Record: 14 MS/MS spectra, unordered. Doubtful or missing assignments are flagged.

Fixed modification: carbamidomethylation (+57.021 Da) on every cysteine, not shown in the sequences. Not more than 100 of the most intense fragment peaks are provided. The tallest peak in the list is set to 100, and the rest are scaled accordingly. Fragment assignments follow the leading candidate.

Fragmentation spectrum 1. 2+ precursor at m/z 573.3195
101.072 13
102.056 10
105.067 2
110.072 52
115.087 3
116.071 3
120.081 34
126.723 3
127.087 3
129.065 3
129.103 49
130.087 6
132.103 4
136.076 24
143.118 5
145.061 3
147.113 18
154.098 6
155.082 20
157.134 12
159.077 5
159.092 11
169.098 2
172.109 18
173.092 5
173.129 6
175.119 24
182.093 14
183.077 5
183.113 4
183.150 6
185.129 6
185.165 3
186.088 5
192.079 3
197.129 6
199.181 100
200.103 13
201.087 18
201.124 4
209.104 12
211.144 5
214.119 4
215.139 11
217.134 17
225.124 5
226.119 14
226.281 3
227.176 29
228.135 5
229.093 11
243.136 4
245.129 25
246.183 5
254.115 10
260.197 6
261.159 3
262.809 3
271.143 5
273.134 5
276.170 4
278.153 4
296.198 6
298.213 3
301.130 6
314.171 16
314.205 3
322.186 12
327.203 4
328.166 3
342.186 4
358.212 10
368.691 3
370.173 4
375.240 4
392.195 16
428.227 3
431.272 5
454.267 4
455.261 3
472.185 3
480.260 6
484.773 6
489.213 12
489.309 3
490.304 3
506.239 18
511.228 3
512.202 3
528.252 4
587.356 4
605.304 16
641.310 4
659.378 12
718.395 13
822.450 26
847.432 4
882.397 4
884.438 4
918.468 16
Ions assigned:
147.113,y1
278.153,y2
392.195,y3
506.239,y4
605.304,y5
718.395,y6
847.432,y7
918.468,y8
227.176,b2
298.213,b3
129.103,y1-18
130.087,y1-17
489.213,y4-17
199.181,a2
314.171,IAE internal
327.203,IVN internal
102.056,imm E
ID: LIAEIVNNMK picked at isotope +1, probability 99%

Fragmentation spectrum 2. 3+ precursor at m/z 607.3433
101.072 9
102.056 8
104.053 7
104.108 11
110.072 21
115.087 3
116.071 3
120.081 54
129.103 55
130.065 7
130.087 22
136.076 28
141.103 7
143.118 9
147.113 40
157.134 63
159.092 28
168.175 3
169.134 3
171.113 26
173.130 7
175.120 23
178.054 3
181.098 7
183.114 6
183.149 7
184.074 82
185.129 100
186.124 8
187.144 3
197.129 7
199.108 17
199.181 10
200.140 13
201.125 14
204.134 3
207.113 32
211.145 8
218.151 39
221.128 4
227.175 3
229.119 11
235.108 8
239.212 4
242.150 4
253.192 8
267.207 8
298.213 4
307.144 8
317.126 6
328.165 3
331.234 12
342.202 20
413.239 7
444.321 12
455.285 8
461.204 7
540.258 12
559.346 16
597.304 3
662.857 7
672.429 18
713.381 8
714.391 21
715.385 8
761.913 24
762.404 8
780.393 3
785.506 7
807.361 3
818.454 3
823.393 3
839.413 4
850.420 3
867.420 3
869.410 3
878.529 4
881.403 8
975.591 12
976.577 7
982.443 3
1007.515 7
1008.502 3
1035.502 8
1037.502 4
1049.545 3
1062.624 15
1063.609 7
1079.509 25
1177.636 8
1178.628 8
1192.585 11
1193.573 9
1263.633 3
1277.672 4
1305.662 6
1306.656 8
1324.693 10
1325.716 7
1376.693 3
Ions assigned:
147.113,y1
218.151,y2
331.234,y3
444.321,y4
559.346,y5
672.429,y6
785.506,y7
1177.636,y11
1324.693,y12
662.857,y12^2+
713.381,y13^2+
761.913,y14^2+
818.454,y15^2+
185.129,b2
298.213,b3
780.393,b7
867.420,b8
1035.502,b10
1376.693,b13
129.103,y1-18
130.087,y1-17
200.140,y2-18
201.125,y2-17
157.134,a2
1007.515,a10
342.202,LID internal
413.239,ALID internal
455.285,LIDL internal
120.081,imm F
ID: IALPTFDSPALIDLIAK with a sodium ion in place of a proton (+21.982 Da); the site is not settled, probability 90%

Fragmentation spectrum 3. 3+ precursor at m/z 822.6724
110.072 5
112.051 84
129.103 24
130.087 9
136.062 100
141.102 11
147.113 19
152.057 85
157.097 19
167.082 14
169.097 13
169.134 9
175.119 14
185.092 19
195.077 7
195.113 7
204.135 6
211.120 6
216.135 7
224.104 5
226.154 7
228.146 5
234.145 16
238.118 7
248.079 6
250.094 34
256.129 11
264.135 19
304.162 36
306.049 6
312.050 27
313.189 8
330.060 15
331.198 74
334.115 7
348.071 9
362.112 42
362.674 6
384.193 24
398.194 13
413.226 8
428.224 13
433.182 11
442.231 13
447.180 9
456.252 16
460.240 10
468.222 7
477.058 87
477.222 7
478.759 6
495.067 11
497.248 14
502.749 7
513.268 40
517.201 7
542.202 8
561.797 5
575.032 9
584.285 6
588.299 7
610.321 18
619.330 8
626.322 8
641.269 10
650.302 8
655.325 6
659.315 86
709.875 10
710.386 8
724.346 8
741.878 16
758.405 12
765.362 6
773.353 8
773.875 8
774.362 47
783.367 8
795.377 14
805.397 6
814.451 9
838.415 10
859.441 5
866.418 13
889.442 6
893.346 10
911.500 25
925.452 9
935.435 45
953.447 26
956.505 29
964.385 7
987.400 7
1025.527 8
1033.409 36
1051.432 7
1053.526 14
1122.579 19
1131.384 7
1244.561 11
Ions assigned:
147.113,y1
234.145,y2
331.198,y3
460.240,y4
588.299,y5
758.405,y7
956.505,y9
478.759,y9^2+
659.315,y12^2+
228.146,b2
428.224,b4
129.103,y1-18
130.087,y1-17
216.135,y2-18
313.189,y3-18
157.097,y3-18^2+
442.231,y4-18
1025.527,y10-98
513.268,y10-98^2+
1122.579,y11-98
561.797,y11-98^2+
610.321,y12-98^2+
650.302,y12-18^2+
211.120,b2-17
497.248,b5-98
584.285,b6-98
893.346,b9-98
447.180,b9-98^2+
964.385,b10-98
1131.384,b11-18
238.118,ASP-18 internal
256.129,ASP internal
362.112,PPS[Phospho] internal
ID: ARAES[Phospho]SAS[Phospho]AASPPS[Phospho]PTVAQEPSK, probability 60% / ARAESS[Phospho]AS[Phospho]AASPPS[Phospho]PTVAQEPSK, probability 35%
Localization is not certain.

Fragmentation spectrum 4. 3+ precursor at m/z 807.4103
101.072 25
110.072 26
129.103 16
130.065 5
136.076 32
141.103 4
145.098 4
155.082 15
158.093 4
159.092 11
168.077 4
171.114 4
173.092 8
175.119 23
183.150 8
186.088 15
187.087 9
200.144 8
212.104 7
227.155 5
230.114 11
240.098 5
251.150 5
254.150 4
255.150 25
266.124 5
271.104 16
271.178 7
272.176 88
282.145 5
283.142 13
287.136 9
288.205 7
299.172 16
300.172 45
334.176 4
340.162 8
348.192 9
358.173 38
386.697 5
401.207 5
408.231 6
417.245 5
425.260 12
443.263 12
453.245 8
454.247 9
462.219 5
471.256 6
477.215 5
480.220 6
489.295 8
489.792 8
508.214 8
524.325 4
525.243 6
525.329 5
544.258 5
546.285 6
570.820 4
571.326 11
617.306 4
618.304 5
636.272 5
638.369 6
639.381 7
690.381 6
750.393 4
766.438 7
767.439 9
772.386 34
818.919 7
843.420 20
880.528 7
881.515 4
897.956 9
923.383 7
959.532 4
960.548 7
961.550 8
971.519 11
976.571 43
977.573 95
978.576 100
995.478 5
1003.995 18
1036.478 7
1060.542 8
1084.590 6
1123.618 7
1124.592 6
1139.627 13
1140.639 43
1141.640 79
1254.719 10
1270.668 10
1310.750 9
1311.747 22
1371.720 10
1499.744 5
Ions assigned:
175.119,y1
417.245,y3
546.285,y4
772.386,y6
386.697,y6^2+
843.420,y7
971.519,y8
1084.590,y9
1270.668,y11
1371.720,y12
750.393,y13^2+
818.919,y14^2+
897.956,y16^2+
1003.995,y18^2+
1060.542,y19^2+
300.172,b2
158.093,y1-17
287.136,y2-17
995.478,y18-17^2+
272.176,a2
401.207,TGEI internal
508.214,PDSAH internal
636.272,PDSAHQ internal
101.072,imm Q
110.072,imm H
159.092,imm W
ID: WILPDSAHQTGEIKAPEEIER picked at isotope +1, probability 98%

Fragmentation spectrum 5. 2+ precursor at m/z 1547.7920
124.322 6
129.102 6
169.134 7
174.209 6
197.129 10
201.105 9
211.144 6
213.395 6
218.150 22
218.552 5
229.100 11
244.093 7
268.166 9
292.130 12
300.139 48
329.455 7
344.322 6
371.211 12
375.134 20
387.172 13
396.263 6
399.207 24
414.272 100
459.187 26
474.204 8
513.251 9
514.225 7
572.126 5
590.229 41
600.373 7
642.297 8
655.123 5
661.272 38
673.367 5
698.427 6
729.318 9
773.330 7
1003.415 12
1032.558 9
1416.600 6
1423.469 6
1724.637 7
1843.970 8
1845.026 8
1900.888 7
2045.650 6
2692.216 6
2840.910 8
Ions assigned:
218.150,y2
414.272,y4
600.373,y6
1845.026,y18
292.130,b2
129.102,y1-18
396.263,y4-18
459.187,b4-17
590.229,b5-17
661.272,b6-17
1003.415,b9-17
169.134,VP-28 internal
197.129,VP internal
201.105,PM-28 internal
211.144,PL internal
229.100,PM internal
244.093,NE internal
268.166,PVA internal
300.139,PMA internal
375.134,NEM internal
387.172,SPMA internal
399.207,PMAV internal
474.204,VNEM internal
513.251,PMAVN internal
642.297,PMAVNE internal
ID: QYSPMAVNEMVPLIFAGVN[Deamidated]GFLDSVPVAK, probability 55% / QYSPMAVNEMVPLIFAGVNGFLDSVPVAK picked at isotope +1, probability 5%
Deamidation and a 13C precursor both add about 1 Da.

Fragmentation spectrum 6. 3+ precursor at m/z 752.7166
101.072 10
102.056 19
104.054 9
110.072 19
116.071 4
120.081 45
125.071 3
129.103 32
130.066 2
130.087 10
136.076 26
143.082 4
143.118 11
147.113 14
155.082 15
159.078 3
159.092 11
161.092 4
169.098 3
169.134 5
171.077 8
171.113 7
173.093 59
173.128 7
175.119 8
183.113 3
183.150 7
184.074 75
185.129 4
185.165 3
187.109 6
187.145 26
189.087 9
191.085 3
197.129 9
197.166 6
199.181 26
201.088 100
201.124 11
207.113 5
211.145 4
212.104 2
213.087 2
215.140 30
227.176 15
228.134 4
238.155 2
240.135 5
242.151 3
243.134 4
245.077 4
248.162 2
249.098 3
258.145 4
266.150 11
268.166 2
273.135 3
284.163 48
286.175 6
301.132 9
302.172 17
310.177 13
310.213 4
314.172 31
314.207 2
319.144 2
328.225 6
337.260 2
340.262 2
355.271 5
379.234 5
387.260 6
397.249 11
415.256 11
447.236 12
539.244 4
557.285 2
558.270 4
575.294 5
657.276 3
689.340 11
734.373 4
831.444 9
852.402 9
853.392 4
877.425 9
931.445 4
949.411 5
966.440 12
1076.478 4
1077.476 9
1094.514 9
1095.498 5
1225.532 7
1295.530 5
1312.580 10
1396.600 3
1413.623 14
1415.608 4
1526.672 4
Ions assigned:
147.113,y1
310.177,y2
447.236,y3
575.294,y4
689.340,y5
852.402,y6
966.440,y7
1094.514,y8
1225.532,y9
1312.580,y10
1413.623,y11
201.088,b2
314.172,b3
129.103,y1-18
130.087,y1-17
557.285,y4-18
558.270,y4-17
949.411,y7-17
1077.476,y8-17
539.244,y8-17^2+
1396.600,y11-17
173.093,a2
286.175,a3
284.163,LST-18 internal
302.172,LST internal
310.213,TLI-18 internal
314.207,ILS internal
328.225,TLI internal
415.256,ILST internal
101.072,imm Q
102.056,imm E
104.054,imm M
110.072,imm H
136.076,imm Y
ID: AEILSTLITSMQNYNQHYK picked at isotope +2, probability 99%

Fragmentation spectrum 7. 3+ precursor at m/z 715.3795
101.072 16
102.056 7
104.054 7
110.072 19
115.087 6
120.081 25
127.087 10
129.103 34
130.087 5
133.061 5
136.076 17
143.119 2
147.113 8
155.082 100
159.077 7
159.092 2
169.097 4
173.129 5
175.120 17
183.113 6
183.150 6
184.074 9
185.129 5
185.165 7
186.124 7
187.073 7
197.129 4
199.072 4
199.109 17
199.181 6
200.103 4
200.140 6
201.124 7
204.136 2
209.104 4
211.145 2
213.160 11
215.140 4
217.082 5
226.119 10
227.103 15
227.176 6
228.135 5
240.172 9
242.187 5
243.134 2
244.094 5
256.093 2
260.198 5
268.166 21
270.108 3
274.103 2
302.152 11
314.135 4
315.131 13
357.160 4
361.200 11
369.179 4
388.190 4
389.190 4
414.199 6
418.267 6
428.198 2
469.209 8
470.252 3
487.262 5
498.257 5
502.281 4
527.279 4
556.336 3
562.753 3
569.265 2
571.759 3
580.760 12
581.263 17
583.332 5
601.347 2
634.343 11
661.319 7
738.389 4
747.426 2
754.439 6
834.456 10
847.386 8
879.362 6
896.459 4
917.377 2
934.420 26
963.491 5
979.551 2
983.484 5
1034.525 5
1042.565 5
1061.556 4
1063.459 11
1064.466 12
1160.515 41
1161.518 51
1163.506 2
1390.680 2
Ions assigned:
147.113,y1
260.198,y2
418.267,y4
634.343,y6
747.426,y7
834.456,y8
963.491,y9
1034.525,y10
1390.680,y13
187.073,b2
315.131,b3
414.199,b4
527.279,b5
754.439,b7
979.551,b9
129.103,y1-18
130.087,y1-17
242.187,y2-18
201.124,y4-17^2+
159.077,a2
101.072,imm Q
102.056,imm E
104.054,imm M
ID: ADQVIKVPQMAESISEGTLK, probability 90%

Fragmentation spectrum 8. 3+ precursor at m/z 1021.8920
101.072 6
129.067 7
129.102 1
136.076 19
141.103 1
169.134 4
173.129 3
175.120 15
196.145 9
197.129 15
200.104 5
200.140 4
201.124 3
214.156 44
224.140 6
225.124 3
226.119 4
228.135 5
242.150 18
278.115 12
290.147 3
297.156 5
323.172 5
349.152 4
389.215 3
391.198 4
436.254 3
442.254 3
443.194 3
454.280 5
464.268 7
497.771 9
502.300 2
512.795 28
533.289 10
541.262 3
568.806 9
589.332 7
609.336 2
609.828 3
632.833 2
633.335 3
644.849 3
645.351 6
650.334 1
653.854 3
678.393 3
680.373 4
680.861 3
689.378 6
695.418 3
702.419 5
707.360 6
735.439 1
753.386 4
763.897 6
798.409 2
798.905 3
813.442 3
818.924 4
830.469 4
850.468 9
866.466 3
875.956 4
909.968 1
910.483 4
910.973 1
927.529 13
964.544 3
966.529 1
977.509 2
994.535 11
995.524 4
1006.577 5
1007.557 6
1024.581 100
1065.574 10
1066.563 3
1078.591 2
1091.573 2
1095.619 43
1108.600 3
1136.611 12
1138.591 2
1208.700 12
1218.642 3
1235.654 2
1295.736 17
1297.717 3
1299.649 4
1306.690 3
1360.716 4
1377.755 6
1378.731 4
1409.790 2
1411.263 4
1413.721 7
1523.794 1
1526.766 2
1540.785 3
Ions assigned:
175.120,y1
290.147,y2
389.215,y3
502.300,y4
589.332,y5
702.419,y6
830.469,y7
927.529,y8
464.268,y8^2+
1024.581,y9
512.795,y9^2+
1095.619,y10
1208.700,y11
1295.736,y12
1411.263,y26^2+
242.150,b2
695.418,b6
994.535,b9
497.771,b9^2+
653.854,b12^2+
1377.755,b13
689.378,b13^2+
813.442,y7-17
1006.577,y9-18
1007.557,y9-17
1078.591,y10-17
224.140,b2-18
225.124,b2-17
678.393,b6-17
977.509,b9-17
1218.642,b11-17
609.336,b11-18^2+
609.828,b11-17^2+
644.849,b12-18^2+
645.351,b12-17^2+
1360.716,b13-17
680.373,b13-18^2+
680.861,b13-17^2+
1523.794,b14-17
818.924,b15-18^2+
875.956,b16-17^2+
1108.600,b21-17^2+
101.072,a1
214.156,a2
173.129,SL-28 internal
200.104,QA internal
200.140,NL-28 internal
201.124,SL internal
226.119,PQ internal
228.135,NL internal
278.115,YN internal
323.172,PPQ internal
349.152,AYN internal
391.198,YNL internal
436.254,PPQI internal
454.280,PSLR internal
541.262,PSDLQ internal
136.076,imm Y
ID: QIPSLRPSDLQAAYNLSIAPPQISLVDR picked at isotope +1, probability 98%

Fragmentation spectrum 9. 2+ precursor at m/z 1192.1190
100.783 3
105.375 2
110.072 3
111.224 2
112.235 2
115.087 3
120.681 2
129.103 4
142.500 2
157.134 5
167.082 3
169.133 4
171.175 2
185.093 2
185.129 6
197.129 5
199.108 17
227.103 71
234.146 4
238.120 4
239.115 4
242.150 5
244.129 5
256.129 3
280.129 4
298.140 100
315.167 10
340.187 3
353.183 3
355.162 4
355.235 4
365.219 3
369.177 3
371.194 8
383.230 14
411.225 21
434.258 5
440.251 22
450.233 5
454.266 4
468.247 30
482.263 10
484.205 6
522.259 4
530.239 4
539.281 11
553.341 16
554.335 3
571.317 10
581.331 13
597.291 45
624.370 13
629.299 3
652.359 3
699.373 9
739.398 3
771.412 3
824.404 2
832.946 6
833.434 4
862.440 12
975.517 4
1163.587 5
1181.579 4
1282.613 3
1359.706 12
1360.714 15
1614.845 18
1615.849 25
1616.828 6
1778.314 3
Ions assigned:
234.146,y2
434.258,y4
571.317,y5
699.373,y7
862.440,y8
975.517,y9
1163.587,y11
1359.706,y13
1614.845,y16
468.247,b5
581.331,b6
652.359,b7
129.103,y1-18
450.233,b5-18
440.251,a5
624.370,a7
110.072,imm H
1360.714,y13 M+1
1615.849,y16 M+1
ID: GLPEALADPSAPVSTIYGAHTVSK picked at isotope +2, probability 99%

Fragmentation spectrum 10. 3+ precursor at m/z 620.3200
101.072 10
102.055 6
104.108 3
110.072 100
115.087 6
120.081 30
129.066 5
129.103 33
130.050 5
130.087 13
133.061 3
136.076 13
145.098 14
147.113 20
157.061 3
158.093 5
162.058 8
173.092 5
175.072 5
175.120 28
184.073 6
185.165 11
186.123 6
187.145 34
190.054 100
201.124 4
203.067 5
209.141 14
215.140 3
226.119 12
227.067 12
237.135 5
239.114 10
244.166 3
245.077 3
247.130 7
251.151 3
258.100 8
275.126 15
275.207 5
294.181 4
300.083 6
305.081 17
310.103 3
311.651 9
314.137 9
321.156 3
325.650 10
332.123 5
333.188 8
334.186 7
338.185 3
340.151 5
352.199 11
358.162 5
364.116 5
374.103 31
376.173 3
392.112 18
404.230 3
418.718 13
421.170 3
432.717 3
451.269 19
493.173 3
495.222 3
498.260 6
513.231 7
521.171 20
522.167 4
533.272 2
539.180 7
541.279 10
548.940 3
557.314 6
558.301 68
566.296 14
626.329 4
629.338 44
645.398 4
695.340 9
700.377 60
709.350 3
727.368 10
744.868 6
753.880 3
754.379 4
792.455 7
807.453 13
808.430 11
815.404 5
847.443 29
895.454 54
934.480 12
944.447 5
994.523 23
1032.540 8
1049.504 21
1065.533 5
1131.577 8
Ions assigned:
175.120,y1
338.185,y2
451.269,y3
566.296,y4
695.340,y5
808.430,y6
895.454,y7
994.523,y8
1131.577,y9
753.880,y12^2+
215.140,b2
352.199,b3
727.368,b6
432.717,b7^2+
158.093,y1-17
321.156,y2-17
744.868,y12-18^2+
334.186,b3-18
709.350,b6-18
187.145,a2
340.151,LED-18 internal
358.162,LED internal
376.173,HHT internal
513.231,HHTH internal
102.055,imm E
110.072,imm H
136.076,imm Y
754.379,y12^2+ M+1
ID: TIHHTHHVSLEDIYR picked at isotope +1, probability 99%

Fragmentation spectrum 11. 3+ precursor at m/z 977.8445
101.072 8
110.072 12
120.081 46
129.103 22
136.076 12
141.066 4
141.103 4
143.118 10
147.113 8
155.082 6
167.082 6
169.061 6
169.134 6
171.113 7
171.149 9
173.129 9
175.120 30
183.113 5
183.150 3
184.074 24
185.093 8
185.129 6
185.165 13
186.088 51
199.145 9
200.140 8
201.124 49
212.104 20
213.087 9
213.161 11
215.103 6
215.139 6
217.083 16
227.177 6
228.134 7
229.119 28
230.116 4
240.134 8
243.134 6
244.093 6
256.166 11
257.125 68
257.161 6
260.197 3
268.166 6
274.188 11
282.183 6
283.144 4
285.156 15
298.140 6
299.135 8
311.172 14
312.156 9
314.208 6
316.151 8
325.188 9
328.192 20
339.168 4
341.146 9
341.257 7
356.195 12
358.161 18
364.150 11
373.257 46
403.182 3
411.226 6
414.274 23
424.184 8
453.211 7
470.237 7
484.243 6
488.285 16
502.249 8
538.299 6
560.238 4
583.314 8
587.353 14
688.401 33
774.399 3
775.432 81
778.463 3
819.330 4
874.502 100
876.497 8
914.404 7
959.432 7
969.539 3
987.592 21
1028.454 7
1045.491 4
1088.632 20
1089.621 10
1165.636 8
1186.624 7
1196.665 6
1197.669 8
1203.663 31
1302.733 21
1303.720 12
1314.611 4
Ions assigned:
175.120,y1
274.188,y2
373.257,y3
488.285,y4
587.353,y5
688.401,y6
775.432,y7
874.502,y8
987.592,y9
1088.632,y10
1203.663,y11
1302.733,y12
186.088,b2
257.125,b3
356.195,b4
470.237,b5
1314.611,b12
257.161,y2-17
169.061,b2-17
339.168,b4-17
453.211,b5-17
143.118,AV-28 internal
171.113,AV internal
171.149,VV-28 internal
173.129,SL-28 internal
183.113,SL-18 internal
185.165,IV-28 internal
199.145,VV internal
200.140,NI-28 internal
201.124,SL internal
213.161,IV internal
215.103,VD internal
215.139,TL internal
217.083,DT internal
227.177,LI internal
228.134,NI internal
229.119,ID internal
285.156,NAV internal
298.140,VDT-18 internal
314.208,SLI internal
316.151,VDT internal
403.182,STVD internal
ID: ANAVNIDNCDKVSLIVDTLVSTVDVVR picked at isotope +2, probability 85% / ANAVNIDN[Deamidated]CDKVSLIVDTLVSTVDVVR picked at isotope +1, probability 15%
Deamidation and a 13C precursor both add about 1 Da.

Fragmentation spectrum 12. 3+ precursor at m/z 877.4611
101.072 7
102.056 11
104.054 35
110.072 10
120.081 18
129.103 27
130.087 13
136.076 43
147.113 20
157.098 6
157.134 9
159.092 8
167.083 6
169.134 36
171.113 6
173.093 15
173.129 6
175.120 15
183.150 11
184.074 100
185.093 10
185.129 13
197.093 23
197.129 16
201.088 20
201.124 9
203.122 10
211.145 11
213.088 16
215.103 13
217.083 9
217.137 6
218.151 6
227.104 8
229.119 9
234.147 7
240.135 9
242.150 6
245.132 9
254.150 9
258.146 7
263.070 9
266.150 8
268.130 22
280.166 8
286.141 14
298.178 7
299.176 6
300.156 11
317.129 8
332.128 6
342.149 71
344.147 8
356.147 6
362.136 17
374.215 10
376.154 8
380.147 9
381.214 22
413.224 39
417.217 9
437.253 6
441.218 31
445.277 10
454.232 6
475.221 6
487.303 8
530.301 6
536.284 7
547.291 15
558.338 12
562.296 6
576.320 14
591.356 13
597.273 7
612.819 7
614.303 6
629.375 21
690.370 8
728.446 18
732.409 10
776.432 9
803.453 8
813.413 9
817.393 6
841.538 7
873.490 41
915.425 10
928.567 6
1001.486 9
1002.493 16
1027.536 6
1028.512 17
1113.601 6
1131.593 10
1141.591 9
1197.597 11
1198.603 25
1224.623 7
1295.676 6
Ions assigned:
147.113,y1
445.277,y4
576.320,y5
776.432,y7
873.490,y8
437.253,y8^2+
1131.593,y10
217.083,b2
380.147,b3
915.425,b8
1028.512,b9
1141.591,b10
129.103,y1-18
130.087,y1-17
362.136,b3-18
475.221,b4-18
562.296,b10-18^2+
1224.623,b11-18
612.819,b11-18^2+
1295.676,b12-18
1113.601,a10
280.166,PSI-18 internal
286.141,AVD internal
298.178,PSI internal
317.129,MNA internal
356.147,EEP internal
614.303,PSIMNA internal
102.056,imm E
104.054,imm M
110.072,imm H
136.076,imm Y
ID: DTYIAVDHLITALAEEPSIMNALK picked at isotope +2, probability 90%

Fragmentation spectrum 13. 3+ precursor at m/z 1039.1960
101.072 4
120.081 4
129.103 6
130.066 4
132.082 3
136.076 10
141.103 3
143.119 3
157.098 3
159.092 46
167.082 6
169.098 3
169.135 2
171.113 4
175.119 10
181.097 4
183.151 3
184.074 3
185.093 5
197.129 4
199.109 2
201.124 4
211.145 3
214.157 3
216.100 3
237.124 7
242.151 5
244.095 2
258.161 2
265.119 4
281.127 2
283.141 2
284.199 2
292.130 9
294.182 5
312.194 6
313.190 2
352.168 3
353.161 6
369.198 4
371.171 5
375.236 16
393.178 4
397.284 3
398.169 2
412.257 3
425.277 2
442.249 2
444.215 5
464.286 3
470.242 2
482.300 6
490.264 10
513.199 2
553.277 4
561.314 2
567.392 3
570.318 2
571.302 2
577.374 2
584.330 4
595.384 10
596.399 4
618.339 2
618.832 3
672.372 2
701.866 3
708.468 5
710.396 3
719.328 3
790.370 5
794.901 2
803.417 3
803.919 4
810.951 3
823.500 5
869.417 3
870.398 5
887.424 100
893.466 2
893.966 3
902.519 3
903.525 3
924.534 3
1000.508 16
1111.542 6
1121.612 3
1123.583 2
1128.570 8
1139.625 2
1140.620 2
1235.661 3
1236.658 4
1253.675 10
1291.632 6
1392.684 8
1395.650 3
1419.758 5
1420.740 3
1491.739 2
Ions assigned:
175.119,y1
375.236,y3
490.264,y4
719.328,y6
790.370,y7
887.424,y8
444.215,y8^2+
1000.508,y9
1128.570,y10
1291.632,y11
1392.684,y12
1491.739,y13
211.145,b2
312.194,b3
425.277,b4
482.300,b5
595.384,b6
708.468,b7
823.500,b8
924.534,b9
1139.625,b11
1253.675,b12
237.124,y4-17^2+
869.417,y8-18
870.398,y8-17
1111.542,y10-17
294.182,b3-18
464.286,b5-18
577.374,b6-18
1121.612,b11-18
1235.661,b12-18
1236.658,b12-17
1419.758,b14-18
1420.740,b14-17
183.151,a2
284.199,a3
397.284,a4
567.392,a6
141.103,PA-28 internal
143.119,IG-28 internal
157.098,PS-28 internal
167.082,PS-18 internal
169.098,PA internal
171.113,IG internal
181.097,PT-18 internal
185.093,PS internal
199.109,PT internal
201.124,VT internal
214.157,QI-28 internal
216.100,TN internal
242.151,QI internal
265.119,TY internal
283.141,PAN internal
292.130,YQ internal
353.161,PSW-18 internal
371.171,PSW internal
393.178,TYQ internal
398.169,PAND internal
470.242,PSWV internal
513.199,PANDD internal
101.072,imm Q
136.076,imm Y
159.092,imm W
1140.620,b11 M+1
ID: IPTIGIIDTNTNPSWVTYQIPANDDSLR picked at isotope +1, probability 99%

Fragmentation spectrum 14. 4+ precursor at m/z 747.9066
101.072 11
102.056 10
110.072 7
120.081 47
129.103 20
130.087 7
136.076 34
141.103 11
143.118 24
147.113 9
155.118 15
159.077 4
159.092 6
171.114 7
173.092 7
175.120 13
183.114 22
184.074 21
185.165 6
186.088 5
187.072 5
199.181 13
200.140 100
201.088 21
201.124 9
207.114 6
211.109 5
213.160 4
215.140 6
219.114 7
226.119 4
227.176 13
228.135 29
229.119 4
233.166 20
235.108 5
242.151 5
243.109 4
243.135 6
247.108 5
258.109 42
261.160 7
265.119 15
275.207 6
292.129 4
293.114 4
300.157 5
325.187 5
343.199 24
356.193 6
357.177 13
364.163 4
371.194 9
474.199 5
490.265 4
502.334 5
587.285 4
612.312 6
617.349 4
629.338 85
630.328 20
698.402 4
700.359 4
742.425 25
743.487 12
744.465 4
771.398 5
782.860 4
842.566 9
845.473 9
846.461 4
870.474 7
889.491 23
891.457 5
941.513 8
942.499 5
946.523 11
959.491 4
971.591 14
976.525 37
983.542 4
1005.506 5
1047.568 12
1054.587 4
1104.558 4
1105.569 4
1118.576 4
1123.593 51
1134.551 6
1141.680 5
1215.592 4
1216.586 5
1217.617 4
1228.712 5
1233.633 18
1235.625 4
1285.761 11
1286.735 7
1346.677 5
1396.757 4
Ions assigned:
147.113,y1
275.207,y2
743.487,y6
971.591,y8
1141.680,y10
1228.712,y11
1285.761,y12
228.135,b2
357.177,b3
129.103,y1-18
130.087,y1-17
1396.757,y13-17
698.402,y13-18^2+
211.109,b2-17
1215.592,b11-17
200.140,a2
242.151,AGL internal
292.129,YAG internal
300.157,GLE internal
356.193,LNQ internal
101.072,imm Q
102.056,imm E
136.076,imm Y
1216.586,b11-17 M+1
ID: NIEYAGLSDRIEVIQGSGLEVLNQLKK picked at isotope +2, probability 50% / NIEYAGLSDRIEVIQ[Deamidated]GSGLEVLNQLKK picked at isotope +1, probability 35%
Deamidation and a 13C precursor both add about 1 Da.

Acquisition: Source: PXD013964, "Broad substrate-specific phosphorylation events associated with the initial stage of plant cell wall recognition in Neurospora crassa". The sample was sourced from Neurospora crassa. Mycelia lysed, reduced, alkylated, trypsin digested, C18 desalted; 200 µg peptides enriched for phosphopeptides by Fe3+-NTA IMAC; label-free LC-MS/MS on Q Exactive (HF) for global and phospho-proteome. Peptides were produced with trypsin as the protease.